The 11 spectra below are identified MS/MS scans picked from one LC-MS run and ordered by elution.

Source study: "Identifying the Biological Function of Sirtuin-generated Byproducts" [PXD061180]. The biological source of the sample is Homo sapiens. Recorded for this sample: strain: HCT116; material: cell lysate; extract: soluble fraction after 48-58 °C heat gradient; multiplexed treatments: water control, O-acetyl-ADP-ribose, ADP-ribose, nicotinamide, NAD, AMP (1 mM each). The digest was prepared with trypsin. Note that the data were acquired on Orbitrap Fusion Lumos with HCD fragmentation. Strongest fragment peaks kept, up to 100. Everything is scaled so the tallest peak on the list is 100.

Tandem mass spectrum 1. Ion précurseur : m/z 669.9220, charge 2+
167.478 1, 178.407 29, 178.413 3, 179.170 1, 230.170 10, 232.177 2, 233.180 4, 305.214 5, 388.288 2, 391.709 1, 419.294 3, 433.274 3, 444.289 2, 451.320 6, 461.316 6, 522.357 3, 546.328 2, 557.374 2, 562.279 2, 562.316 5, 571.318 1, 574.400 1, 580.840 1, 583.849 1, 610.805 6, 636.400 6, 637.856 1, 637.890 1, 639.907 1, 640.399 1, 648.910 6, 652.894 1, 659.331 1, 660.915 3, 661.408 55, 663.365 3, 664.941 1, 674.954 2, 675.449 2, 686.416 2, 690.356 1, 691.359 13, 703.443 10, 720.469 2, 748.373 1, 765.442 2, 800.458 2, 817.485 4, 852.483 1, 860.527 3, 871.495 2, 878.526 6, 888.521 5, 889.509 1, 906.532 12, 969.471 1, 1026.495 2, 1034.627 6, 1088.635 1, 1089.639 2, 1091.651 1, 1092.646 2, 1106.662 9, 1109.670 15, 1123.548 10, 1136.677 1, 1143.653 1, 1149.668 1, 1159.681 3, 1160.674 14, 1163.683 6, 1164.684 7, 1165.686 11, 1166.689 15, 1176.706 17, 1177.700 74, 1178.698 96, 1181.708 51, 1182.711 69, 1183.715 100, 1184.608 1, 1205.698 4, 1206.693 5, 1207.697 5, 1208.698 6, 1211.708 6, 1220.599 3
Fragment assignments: 661.408 = precursor-NH3++, 461.316 = b1, 451.320 = y1, 878.526 = y6, 305.214 = whole tag, 888.521 = b6, 817.485 = b5, 660.915 = precursor-H2O++, 860.527 = a6, 522.357 = y2, 765.442 = y5, 871.495 = b6-NH3, 557.374 = b2-NH3, 800.458 = b5-NH3, 574.400 = b2
Proposed sequence: [TMTpro]-RLGDAAK[TMTpro] (prob. 0.85)
Mods: a TMTpro tag on the N-terminus and a TMTpro tag on K7
Calculated monoisotopic mass: 1337.8276 Da
Share of listed intensity explained: 13%
Order taken from the database: G3-A5

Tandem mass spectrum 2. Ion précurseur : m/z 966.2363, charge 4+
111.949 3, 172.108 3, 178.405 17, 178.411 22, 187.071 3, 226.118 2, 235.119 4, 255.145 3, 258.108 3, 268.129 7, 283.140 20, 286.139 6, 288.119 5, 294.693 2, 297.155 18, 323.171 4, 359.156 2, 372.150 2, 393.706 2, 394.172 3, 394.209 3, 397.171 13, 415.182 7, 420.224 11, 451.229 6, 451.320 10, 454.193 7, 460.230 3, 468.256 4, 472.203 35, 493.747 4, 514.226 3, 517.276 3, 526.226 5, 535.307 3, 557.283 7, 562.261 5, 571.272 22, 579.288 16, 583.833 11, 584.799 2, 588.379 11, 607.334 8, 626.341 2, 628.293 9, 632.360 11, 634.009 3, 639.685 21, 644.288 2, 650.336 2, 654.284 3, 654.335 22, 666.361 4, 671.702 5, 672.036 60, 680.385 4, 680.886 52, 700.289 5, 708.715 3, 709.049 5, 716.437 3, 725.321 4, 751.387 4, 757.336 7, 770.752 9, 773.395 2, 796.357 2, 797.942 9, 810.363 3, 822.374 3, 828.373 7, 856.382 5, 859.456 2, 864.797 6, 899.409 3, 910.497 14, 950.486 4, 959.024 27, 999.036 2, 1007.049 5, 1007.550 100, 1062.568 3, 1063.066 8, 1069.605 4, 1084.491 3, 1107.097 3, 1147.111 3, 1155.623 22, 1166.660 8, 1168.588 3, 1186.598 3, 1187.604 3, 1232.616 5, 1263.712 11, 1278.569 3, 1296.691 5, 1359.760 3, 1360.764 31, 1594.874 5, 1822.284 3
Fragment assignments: 1007.550 = y15++, 672.036 = y15+++, 680.886 = y9++, 472.203 = b5, 1360.764 = y9, 959.024 = y14++, 571.272 = b6, 1155.623 = y18++, 654.335 = int(PPPQPH), 639.685 = y14+++, 283.140 = int(PGQ), 297.155 = int(QPA), 579.288 = int(PPQQQ), 910.497 = y13++, 397.171 = b4-H2O, 583.833 = y7++, 1263.712 = y8, 588.379 = y2, 420.224 = int(QPPP), 632.360 = y8++, 451.320 = y1, 797.942 = y11++, 628.293 = b7, 770.752 = y18+++, 607.334 = y13+++, 1063.066 = y16-NH3++, 1166.660 = y7, 268.129 = b3-H2O, 454.193 = b5-H2O, 828.373 = b9, 557.283 = int(PPQPH), 415.182 = b4, 757.336 = b8, 864.797 = y21+++, 286.139 = b3, 451.229 = int(PPQQ), 1296.691 = y21++, 1594.874 = y11, 288.119 = int(TEG), 1069.605 = y6, 323.171 = int(QPP), 235.119 = int(PH), 535.307 = y6++, 1084.491 = b12, 1147.111 = y18-NH3++, 1107.097 = y17++, 810.363 = b9-H2O, 460.230 = int(PQPH), 716.437 = y3, 187.071 = int(EG), 899.409 = b10, 517.276 = int(PPPQP), 394.209 = int(PAQP), 258.108 = int(GEA), 359.156 = int(ATEG), 226.118 = int(QP), 294.693 = y2++, 372.150 = int(QGGE), 999.036 = y15-NH3++
Proposed sequence: [Acetyl]-AATEGVGEAAQGGEPGQPAQPPPQPHPPPPQQQHK[TMTpro] (prob. 0.99)
Mods: acetylation on the N-terminus and a TMTpro tag on K35
Calculated monoisotopic mass: 3860.9155 Da
Share of listed intensity explained: 81%
Species: Homo sapiens
Order taken from the database: A1-T3, Q11-G12, G13-E14, P15-Q17, A19-Q20, P23-Q24, P25-H26, P30-Q32

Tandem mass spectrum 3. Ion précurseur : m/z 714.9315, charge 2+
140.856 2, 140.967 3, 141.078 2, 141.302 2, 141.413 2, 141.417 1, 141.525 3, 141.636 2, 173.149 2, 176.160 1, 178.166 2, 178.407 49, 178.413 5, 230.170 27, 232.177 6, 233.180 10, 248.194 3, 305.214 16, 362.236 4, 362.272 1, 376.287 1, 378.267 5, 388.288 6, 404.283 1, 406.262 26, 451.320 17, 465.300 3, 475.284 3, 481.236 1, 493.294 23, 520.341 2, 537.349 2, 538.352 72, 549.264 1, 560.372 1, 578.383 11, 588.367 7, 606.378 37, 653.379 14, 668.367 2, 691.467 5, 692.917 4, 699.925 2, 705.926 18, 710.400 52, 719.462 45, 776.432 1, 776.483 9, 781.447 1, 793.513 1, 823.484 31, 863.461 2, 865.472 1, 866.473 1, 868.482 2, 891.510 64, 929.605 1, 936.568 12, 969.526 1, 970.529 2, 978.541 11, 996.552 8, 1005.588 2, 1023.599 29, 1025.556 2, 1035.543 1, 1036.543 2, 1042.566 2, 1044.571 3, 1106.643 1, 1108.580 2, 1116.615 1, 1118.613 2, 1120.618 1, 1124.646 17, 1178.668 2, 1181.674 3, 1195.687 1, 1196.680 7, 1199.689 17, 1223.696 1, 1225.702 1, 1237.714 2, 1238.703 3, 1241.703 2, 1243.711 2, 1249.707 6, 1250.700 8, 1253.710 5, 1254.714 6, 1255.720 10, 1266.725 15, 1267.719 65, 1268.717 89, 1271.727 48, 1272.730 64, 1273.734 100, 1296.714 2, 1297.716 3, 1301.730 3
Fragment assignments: 538.352 = y2, 891.510 = b6, 710.400 = y4, 719.462 = b4, 606.378 = b3, 823.484 = y5, 1023.599 = y7, 406.262 = b1, 493.294 = b2, 705.926 = precursor-H2O++, 451.320 = y1, 305.214 = whole tag, 653.379 = y3, 936.568 = y6, 578.383 = a3, 978.541 = b7, 776.483 = b5, 588.367 = b3-H2O, 378.267 = a1, 691.467 = a4, 475.284 = b2-H2O, 465.300 = a2, 1005.588 = y7-H2O, 520.341 = y2-H2O
Proposed sequence: [TMTpro]-TSLLGDSK[TMTpro] (prob. 0.99)
Mods: a TMTpro tag on the N-terminus and a TMTpro tag on K8
Calculated monoisotopic mass: 1427.8481 Da
Share of listed intensity explained: 43%
Species: Homo sapiens
Order taken from the database: none

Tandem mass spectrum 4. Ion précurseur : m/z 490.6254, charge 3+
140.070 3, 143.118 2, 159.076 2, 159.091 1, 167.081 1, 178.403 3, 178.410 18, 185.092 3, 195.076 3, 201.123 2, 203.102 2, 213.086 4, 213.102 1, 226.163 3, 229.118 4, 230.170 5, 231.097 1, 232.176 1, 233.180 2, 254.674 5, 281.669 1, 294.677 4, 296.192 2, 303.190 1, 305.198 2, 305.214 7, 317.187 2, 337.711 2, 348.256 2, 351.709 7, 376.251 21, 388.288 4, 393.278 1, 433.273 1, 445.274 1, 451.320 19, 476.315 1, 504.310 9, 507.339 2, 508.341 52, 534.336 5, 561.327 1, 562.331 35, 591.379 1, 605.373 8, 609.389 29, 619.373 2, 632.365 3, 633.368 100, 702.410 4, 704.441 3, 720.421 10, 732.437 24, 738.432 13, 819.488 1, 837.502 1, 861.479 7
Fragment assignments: 633.368 = b3, 508.341 = y2, 562.331 = b2, 609.389 = y3, 732.437 = b4, 376.251 = b1, 451.320 = y1, 738.432 = y4, 720.421 = y4-H2O, 605.373 = a3, 861.479 = b5, 305.214 = whole tag, 534.336 = a2, 254.674 = y2++, 229.118 = int(VE), 213.086 = int(ET-H2O), 704.441 = a4, 226.163 = y1++, 305.198 = y3++, 348.256 = a1, 201.123 = int(VE-CO), 296.192 = y3-H2O++, 159.076 = int(TG), 203.102 = int(ET-CO), 159.091 = immonium W, 837.502 = y5, 591.379 = y3-H2O, 819.488 = y5-H2O, 231.097 = int(ET)
Proposed sequence: [TMTpro]-AWAVETGK[TMTpro] (prob. 0.99)
Mods: a TMTpro tag on the N-terminus and a TMTpro tag on K8
Calculated monoisotopic mass: 1468.8535 Da
Share of listed intensity explained: 80%
Species: Homo sapiens
Order taken from the database: none

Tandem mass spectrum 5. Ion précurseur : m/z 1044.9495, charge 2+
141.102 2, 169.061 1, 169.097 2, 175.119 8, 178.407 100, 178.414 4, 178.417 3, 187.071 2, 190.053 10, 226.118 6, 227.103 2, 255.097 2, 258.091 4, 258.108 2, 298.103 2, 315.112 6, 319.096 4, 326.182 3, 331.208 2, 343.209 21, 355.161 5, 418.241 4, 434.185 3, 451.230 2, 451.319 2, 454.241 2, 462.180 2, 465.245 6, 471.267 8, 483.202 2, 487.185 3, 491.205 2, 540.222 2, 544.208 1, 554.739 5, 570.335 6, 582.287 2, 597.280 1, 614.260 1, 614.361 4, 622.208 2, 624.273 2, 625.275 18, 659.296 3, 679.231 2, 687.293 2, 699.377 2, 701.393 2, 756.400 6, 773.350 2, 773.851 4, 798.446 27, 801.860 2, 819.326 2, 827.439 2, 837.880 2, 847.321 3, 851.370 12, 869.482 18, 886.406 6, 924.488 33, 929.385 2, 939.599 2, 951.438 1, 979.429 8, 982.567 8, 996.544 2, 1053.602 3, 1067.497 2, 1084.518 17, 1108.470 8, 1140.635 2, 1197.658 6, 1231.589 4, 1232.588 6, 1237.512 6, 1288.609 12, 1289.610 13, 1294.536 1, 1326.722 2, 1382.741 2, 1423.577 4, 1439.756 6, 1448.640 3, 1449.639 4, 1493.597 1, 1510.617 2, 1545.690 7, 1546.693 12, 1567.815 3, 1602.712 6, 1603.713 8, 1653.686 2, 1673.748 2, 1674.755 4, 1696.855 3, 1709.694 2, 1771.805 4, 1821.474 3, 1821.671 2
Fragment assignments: 924.488 = y9, 343.209 = y3, 1084.518 = y10, 1289.610 = y12 iso1, 1288.609 = y12, 1546.693 = y14 iso1, 190.053 = b1, 1603.713 = y15 iso1, 471.267 = y4, 175.119 = y1, 1545.690 = y14, 570.335 = y5, 1232.588 = y11 iso1, 1602.712 = y15, 756.400 = y7, 226.118 = int(PAG), 315.112 = int(GPC[Carbamidomethyl]), 355.161 = int(EPAG), 1231.589 = y11, 1449.639 = y13 iso1, 319.096 = b2, 1674.755 = y16 iso1, 326.182 = y3-NH3, 1448.640 = y13, 487.185 = b4, 462.180 = int(PC[Carbamidomethyl]GF), 1673.748 = y16, 255.097 = b2-CH4SO, 773.350 = y14++, 258.108 = int(AGE), 483.202 = int(PAGPC[Carbamidomethyl]), 582.287 = int(PAGEVQ), 540.222 = int(PAGPC[Carbamidomethyl]G), 801.860 = y15++, 699.377 = y6, 622.208 = int(PC[Carbamidomethyl]GFC[Carbamidomethyl]), 1067.497 = y10-NH3, 454.241 = y4-NH3, 827.439 = y8, 544.208 = b5
Proposed sequence: [Acetyl]-M[Oxidation]EPAGPC[Carbamidomethyl]GFC[Carbamidomethyl]PAGEVQPAR (prob. 0.99)
Mods: acetylation on the N-terminus, oxidation on M1, carbamidomethylation on C7 and carbamidomethylation on C10
Calculated monoisotopic mass: 2087.8863 Da
Share of listed intensity explained: 42%
Species: Homo sapiens
Order taken from the database: P17-A18

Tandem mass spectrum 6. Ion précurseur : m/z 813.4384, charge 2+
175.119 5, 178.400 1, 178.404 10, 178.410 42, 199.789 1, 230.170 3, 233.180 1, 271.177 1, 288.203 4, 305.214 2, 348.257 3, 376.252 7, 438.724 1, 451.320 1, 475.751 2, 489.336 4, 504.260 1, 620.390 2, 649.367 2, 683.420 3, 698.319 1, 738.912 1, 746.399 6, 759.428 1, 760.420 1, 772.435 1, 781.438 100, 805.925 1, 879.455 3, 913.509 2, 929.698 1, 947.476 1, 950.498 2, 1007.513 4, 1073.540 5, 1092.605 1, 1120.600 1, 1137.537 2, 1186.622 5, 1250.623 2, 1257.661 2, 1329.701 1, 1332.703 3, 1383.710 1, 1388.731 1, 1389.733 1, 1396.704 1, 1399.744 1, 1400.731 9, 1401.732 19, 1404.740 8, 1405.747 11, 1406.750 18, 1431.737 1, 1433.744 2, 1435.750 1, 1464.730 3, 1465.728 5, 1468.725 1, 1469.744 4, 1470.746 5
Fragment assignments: 781.438 = precursor-CH4SO++, 376.252 = b1, 1186.622 = y11-CH4SO, 175.119 = y1, 1073.540 = y10-CH4SO, 489.336 = b2, 288.203 = y2, 1007.513 = b7, 879.455 = b5, 683.420 = y7-CH4SO, 348.257 = a1, 1250.623 = y11, 913.509 = y9-CH4SO, 305.214 = whole tag, 1433.744 = b11-H2O, 649.367 = b3, 950.498 = b6, 1137.537 = y10, 1092.605 = a8, 271.177 = y2-NH3, 1120.600 = b8
Proposed sequence: [TMTpro]-AIC[Carbamidomethyl]TEAGLM[Oxidation]ALR (prob. 0.90)
Mods: a TMTpro tag on the N-terminus, carbamidomethylation on C3 and oxidation on M9
Calculated monoisotopic mass: 1624.8601 Da
Share of listed intensity explained: 47%
Species: Homo sapiens
Order taken from the database: T4-E5, M9-A10

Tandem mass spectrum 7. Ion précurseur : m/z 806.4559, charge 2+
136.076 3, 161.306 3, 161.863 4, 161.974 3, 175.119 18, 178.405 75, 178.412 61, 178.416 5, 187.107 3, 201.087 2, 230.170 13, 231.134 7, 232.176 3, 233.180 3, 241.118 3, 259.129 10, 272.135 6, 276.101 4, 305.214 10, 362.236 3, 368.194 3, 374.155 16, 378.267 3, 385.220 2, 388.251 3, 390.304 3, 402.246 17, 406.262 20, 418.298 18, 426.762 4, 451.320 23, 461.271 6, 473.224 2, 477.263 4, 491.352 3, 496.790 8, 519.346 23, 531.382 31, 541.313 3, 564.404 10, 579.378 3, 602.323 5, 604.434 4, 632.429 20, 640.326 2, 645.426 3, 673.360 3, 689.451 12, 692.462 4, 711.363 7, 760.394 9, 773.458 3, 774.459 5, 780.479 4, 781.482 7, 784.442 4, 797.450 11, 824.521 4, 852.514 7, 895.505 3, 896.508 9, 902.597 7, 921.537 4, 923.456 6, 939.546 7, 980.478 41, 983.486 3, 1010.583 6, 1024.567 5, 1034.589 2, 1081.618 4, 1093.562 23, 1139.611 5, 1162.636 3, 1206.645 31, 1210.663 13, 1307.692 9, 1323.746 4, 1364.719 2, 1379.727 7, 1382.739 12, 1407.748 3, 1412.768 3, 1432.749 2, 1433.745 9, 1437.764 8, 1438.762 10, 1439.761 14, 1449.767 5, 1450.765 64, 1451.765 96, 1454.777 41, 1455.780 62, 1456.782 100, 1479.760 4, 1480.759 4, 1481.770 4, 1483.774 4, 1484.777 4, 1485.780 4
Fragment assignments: 980.478 = y9, 1206.645 = y11, 519.346 = b2, 1093.562 = y10, 632.429 = b3, 406.262 = b1, 175.119 = y1, 402.246 = y3, 1210.663 = b9, 689.451 = b4, 797.450 = precursor-H2O++, 305.214 = whole tag, 760.394 = y7, 852.514 = b5, 939.546 = b6, 1010.583 = b7, 923.456 = y8, 272.135 = y2-NH3, 602.323 = y5, 1081.618 = b8, 921.537 = b6-H2O, 604.434 = a3, 1323.746 = b10, 824.521 = a5, 673.360 = y6, 378.267 = a1, 491.352 = a2, 136.076 = immonium Y, 385.220 = y3-NH3
Proposed sequence: [TMTpro]-TLIGYSAAELNR (prob. 0.99)
Mods: a TMTpro tag on the N-terminus
Calculated monoisotopic mass: 1610.8953 Da
Share of listed intensity explained: 26%
Species: Homo sapiens
Order taken from the database: none

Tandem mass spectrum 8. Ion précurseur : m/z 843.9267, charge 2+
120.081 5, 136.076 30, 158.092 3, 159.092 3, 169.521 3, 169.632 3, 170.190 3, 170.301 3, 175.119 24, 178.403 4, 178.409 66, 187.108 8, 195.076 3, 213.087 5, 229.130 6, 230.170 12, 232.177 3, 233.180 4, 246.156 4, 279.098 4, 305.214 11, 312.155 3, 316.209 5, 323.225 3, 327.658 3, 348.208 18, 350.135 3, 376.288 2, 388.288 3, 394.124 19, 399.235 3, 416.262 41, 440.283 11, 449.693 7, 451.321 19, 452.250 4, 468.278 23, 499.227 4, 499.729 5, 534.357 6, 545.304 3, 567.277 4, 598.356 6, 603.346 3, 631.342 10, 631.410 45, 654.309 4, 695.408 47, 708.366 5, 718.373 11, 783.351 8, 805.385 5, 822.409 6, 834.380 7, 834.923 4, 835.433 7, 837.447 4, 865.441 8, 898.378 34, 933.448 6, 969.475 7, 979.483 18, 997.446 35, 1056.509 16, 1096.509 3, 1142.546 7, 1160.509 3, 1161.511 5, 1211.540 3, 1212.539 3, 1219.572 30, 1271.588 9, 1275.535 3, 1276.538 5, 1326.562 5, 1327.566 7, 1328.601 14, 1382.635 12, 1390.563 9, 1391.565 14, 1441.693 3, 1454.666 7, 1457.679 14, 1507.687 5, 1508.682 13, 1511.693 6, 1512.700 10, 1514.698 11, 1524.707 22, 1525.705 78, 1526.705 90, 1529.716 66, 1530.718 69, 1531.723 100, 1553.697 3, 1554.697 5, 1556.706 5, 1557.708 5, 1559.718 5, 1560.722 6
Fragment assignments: 416.262 = y4, 136.076 = immonium Y, 1219.572 = y10, 175.119 = y1, 468.278 = b1, 979.483 = b5, 1056.509 = y9, 1328.601 = b8, 305.214 = whole tag, 440.283 = a1, 718.373 = b3, 631.342 = b2, 1271.588 = b7, 865.441 = b4, 969.475 = y8, 1142.546 = b6, 229.130 = y2-NH3, 822.409 = y7, 708.366 = y6, 120.081 = immonium F, 805.385 = y7-NH3, 834.923 = precursor-H2O++, 246.156 = y2, 837.447 = a4, 545.304 = y5, 1441.693 = b9, 350.135 = int(YEG), 158.092 = y1-NH3, 603.346 = a2, 399.235 = y4-NH3
Proposed sequence: [TMTpro]-YYSFNYEGIAR (prob. 0.99)
Mods: a TMTpro tag on the N-terminus
Calculated monoisotopic mass: 1685.8374 Da
Share of listed intensity explained: 24%
Species: Homo sapiens
Order taken from the database: none
Probably mixed in: [TMTpro]-M[Oxidation]DSEDVYDDVETIPM[Oxidation]K[TMTpro], charge 3, m/z 843.07; its peaks: 451.321 = y1, 567.277 = b2, 598.356 = y2, 654.309 = b3, 695.408 = y3, 783.351 = b4, 898.378 = b5, 997.446 = b6, 1160.509 = b7, 1275.535 = b8, 1390.563 = b9

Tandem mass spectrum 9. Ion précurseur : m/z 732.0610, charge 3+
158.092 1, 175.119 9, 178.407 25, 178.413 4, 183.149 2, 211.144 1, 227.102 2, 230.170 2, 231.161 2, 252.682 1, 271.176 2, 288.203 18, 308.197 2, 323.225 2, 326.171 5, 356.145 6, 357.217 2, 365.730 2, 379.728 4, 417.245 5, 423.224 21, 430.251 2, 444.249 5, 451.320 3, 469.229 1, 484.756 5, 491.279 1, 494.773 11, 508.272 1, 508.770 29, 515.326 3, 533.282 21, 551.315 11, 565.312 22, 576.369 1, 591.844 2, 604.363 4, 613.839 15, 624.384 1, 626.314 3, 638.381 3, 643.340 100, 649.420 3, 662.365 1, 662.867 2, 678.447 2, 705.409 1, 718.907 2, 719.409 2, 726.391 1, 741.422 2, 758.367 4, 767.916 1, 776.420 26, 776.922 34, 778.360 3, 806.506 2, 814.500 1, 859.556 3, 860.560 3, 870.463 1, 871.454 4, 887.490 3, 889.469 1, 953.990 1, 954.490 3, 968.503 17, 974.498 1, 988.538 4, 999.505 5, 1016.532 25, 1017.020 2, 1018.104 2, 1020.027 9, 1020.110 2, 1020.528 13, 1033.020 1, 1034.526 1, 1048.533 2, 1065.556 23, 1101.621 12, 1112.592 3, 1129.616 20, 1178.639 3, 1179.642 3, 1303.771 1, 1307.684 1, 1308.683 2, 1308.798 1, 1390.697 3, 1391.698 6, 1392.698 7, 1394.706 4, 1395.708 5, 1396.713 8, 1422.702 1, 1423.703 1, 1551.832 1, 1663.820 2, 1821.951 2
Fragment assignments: 643.340 = y5, 776.922 = b11++ iso1, 508.770 = b6++, 776.420 = b11++, 1016.532 = b6, 1065.556 = y9, 565.312 = b7++, 423.224 = int(PPLD), 533.282 = y9++, 1129.616 = b7, 288.203 = y2, 968.503 = y8, 613.839 = b8++, 1101.621 = a7, 175.119 = y1, 356.145 = int(PEE), 444.249 = b5++, 999.505 = b6-NH3, 417.245 = y3, 326.171 = int(PLD), 484.756 = y8++, 988.538 = a6, 758.367 = y6, 379.728 = b4++, 871.454 = y7, 515.326 = b2-NH3, 887.490 = b5, 1179.642 = y10 iso1, 626.314 = y5-NH3, 1112.592 = b7-NH3, 1178.639 = y10, 183.149 = int(LP-CO), 227.102 = int(PE), 719.409 = b10++ iso1, 741.422 = b4-NH3, 308.197 = int(LPP), 1048.533 = y9-NH3, 718.907 = b10++, 271.176 = y2-NH3, 231.161 = b1++, 662.867 = b9++ iso1, 1308.683 = y11 iso1, 870.463 = b5-NH3, 1551.832 = b11, 726.391 = precursor-NH3+++, 889.469 = b13++, 662.365 = b9++, 953.990 = b14++, 211.144 = int(LP), 158.092 = y1-NH3, 469.229 = int(EELP), 1307.684 = y11
Proposed sequence: [TMTpro]-RAPEEELPPLDPEEIR (prob. 0.99)
Mods: a TMTpro tag on the N-terminus
Calculated monoisotopic mass: 2193.1602 Da
Share of listed intensity explained: 74%
Species: Homo sapiens
Order taken from the database: A2-E4, P12-E13
Probably mixed in: [TMTpro]-EGIPLPTK[TMTpro], charge 2, m/z 731.96; its peaks: 451.320 = y1, 491.279 = b2, 604.363 = b3, 649.420 = y3, 814.500 = b5, 859.556 = y5

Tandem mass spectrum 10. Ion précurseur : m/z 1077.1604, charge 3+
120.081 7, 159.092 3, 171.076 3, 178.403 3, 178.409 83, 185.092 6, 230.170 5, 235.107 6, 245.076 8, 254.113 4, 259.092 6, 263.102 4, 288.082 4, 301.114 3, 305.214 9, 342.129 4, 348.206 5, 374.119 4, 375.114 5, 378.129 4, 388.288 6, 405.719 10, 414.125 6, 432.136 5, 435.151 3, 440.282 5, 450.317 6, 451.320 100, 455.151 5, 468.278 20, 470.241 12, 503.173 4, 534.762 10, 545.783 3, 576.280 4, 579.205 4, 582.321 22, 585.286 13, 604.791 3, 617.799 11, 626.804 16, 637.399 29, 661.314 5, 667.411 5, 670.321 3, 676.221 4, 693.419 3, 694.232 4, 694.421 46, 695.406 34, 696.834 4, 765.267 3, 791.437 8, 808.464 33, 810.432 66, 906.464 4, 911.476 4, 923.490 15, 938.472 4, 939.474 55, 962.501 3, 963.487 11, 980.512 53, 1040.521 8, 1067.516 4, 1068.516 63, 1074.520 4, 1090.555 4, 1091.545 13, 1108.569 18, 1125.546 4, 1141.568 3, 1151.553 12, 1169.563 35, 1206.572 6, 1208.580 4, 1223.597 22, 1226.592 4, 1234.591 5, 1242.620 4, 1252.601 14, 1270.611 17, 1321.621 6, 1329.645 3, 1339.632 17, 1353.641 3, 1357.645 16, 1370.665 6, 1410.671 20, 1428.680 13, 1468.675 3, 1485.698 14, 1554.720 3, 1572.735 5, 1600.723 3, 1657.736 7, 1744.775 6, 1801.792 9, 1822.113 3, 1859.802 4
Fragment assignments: 451.320 = y1, 810.432 = b4, 1068.516 = b6, 939.474 = b5, 980.512 = y6, 694.421 = y3, 1169.563 = b7, 695.406 = b3, 808.464 = y4, 637.399 = y2, 1223.597 = y8, 582.321 = b2, 1410.671 = b10-H2O, 468.278 = b1, 1108.569 = y7, 1339.632 = b9-H2O, 1270.611 = b8, 1357.645 = b9, 923.490 = y5, 1485.698 = b11, 1252.601 = b8-H2O, 1091.545 = y7-NH3, 1428.680 = b10, 1151.553 = b7-H2O, 963.487 = y6-NH3, 305.214 = whole tag, 1801.792 = y14, 1040.521 = a6, 245.076 = int(DE), 791.437 = y4-NH3, 120.081 = immonium F, 1657.736 = y12, 1370.665 = y9, 1744.775 = b14, 259.092 = int(EE), 1206.572 = y8-NH3, 235.107 = int(DF-CO), 1572.735 = b12, 440.282 = a1, 375.114 = int(SGDD), 667.411 = a3, 288.082 = int(GDD), 378.129 = int(DDF), 1242.620 = a8, 911.476 = a5, 1859.802 = b15, 374.119 = int(DEE), 1090.555 = y7-H2O, 263.102 = int(DF), 906.464 = y5-NH3, 435.151 = int(GDDF), 1329.645 = a9, 1141.568 = a7, 1554.720 = b12-H2O, 962.501 = y6-H2O, 159.092 = immonium W, 1353.641 = y9-NH3, 1468.675 = b11-NH3, 545.783 = y7-H2O++, 301.114 = int(DQG), 1600.723 = y11
Proposed sequence: [TMTpro]-YNLDEETTSAGSGDDFDQGDNGWK[TMTpro] (prob. 0.99)
Mods: a TMTpro tag on the N-terminus and a TMTpro tag on K24
Calculated monoisotopic mass: 3228.4617 Da
Share of listed intensity explained: 76%
Species: Homo sapiens
Order taken from the database: none

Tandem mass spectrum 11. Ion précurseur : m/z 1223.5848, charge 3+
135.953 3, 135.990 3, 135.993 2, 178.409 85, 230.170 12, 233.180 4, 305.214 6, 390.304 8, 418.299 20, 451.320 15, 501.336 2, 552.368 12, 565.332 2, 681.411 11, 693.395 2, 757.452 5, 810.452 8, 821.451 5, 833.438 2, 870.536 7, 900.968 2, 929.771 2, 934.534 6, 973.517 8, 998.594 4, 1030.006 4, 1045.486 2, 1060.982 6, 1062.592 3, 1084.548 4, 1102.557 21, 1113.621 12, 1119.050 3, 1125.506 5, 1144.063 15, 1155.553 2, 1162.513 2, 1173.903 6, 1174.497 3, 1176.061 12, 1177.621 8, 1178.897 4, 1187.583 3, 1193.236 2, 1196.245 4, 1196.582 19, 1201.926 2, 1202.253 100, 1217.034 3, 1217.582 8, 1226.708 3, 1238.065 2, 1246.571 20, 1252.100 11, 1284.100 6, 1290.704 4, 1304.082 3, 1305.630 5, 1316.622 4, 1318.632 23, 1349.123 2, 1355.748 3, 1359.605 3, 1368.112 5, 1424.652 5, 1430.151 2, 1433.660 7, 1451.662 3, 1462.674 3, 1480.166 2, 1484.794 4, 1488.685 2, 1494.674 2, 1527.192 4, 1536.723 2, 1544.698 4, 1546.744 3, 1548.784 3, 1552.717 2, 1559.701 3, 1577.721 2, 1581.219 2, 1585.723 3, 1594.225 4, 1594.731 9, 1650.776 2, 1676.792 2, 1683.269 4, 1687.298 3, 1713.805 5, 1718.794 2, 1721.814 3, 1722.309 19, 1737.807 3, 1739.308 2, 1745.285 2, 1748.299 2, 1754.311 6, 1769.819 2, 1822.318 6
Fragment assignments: 1202.253 = precursor-CH4SO+++, 1318.632 = y8, 1102.557 = y6, 418.299 = b1, 1246.571 = y17++, 451.320 = y1, 552.368 = y2, 1113.621 = b7-CH4SO, 1176.061 = b16++, 681.411 = y3, 973.517 = y5, 390.304 = a1, 1177.621 = b7, 1217.582 = y7, 810.452 = y4, 1433.660 = y9, 870.536 = b5-CH4SO, 1284.100 = b18++, 305.214 = whole tag, 1060.982 = y14++, 934.534 = b5, 1125.506 = y15++, 1424.652 = y20++, 757.452 = b4-CH4SO, 821.451 = b4, 1368.112 = y19++, 998.594 = b6-CH4SO, 1484.794 = b10-CH4SO, 1084.548 = y6-H2O, 1290.704 = b8, 1359.605 = y19-NH3++, 1546.744 = y10, 1355.748 = b9-CH4SO, 1062.592 = b6, 1548.784 = b10, 1226.708 = b8-CH4SO, 1304.082 = y18++, 1552.717 = y22++, 1430.151 = b20++, 501.336 = b2-CH4SO, 1238.065 = y17-NH3++, 1494.674 = b21++, 693.395 = b3, 565.332 = b2, 1488.685 = y21++, 1480.166 = y21-NH3++
Proposed sequence: [TMTpro]-LM[Oxidation]QQLQDLEEC[Carbamidomethyl]REELDTDEYEETK[TMTpro] (prob. 0.99)
Mods: a TMTpro tag on the N-terminus, oxidation on M2, carbamidomethylation on C11 and a TMTpro tag on K24
Calculated monoisotopic mass: 3667.7366 Da
Share of listed intensity explained: 56%
Species: Homo sapiens
Order taken from the database: C11-E14